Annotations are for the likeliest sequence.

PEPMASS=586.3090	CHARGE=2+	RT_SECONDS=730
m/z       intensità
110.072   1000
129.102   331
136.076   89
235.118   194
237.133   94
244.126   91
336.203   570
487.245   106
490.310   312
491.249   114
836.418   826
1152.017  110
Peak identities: 491.249 y5+, 836.418 y8+, 487.245 y9++, 336.203 b3+, 129.102 y1-H2O+, 244.126 y2-H2O+, 235.118 HP internal, 237.133 VH internal, 110.072 imm(H)
ID: VVHPTFASADK
P(correct): 90%
Competing matches: nothing close
Explained intensity: 87%; Bond coverage: 3 of 10; Protein match: Class I hydrophobin B (rodB, E9QT94); Residues: 22-32

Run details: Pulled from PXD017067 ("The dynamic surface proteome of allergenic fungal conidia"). The proteins were cleaved with trypsin. For these measurements the instrument was Q Exactive.